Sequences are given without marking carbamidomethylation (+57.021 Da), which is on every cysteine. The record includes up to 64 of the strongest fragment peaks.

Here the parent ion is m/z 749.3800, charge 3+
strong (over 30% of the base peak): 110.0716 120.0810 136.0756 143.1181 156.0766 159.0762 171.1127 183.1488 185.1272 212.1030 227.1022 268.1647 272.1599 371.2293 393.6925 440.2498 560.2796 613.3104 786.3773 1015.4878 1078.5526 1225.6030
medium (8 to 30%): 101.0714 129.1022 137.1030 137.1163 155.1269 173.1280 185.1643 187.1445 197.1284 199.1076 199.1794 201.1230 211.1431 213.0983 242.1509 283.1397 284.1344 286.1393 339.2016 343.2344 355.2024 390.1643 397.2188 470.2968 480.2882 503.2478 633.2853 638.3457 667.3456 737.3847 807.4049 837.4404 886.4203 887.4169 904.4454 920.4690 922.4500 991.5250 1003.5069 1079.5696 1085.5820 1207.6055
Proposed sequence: TGLVVYDSSVPIGATPEYLAGH (confidence 0.99)
Mods: none | Molecular formula: C102H156N24O33 | Share of listed intensity explained: 68% | Bond coverage: 14 of 21 | Source protein: 28S rRNA (cytosine(4447)-C(5))-methyltransferase (NOP2, P46087) | Location: 344-365 | Organism: Homo sapiens | Neutral mass: 2245.118 Da | Order not fixed by the main ion series: T1-G2, Y6-S9, P11-I12, G13-A14, P16-E17
Interpreted peaks:
  786.3773 y7
  183.1488 int. PI-CO
  136.0756 Imm-Y
  272.1599 b3
  110.0716 Imm-H
  371.2293 b4
  393.6925 y7++
  143.1181 int. GL-CO
  1015.4878 y10
  613.3104 y12++
  156.0766 y1
  227.1022 int. PE
  268.1647 int. PIG
  171.1127 int. GL
  560.2796 y5
  440.2498 int. PIGAT
  185.1272 int. LA
  159.0762 b2
  211.1431 int. PI
  887.4169 y8
  213.0983 y2
  470.2968 b5
  242.1509 int. IGA
  1207.6055 y12-H2O
  284.1344 y3
  197.1284 int. VP
  343.2344 a4
  1003.5069 b10-H2O
  199.1076 int. TP
  339.2016 int. PIGA
  922.4500 b9
  390.1643 int. PEY
  904.4454 b9-H2O
  397.2188 y4
  503.2478 int. PEYL

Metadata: Sample: Homo sapiens. Recorded for this sample: material: formalin-fixed paraffin-embedded tumor tissue; clinical group: diffuse large B-cell lymphoma; mixed: patient tumor and super-SILAC cell line standard; extract: tryptic peptides, strong anion exchange fractionation. Method used for fragmentation: HCD.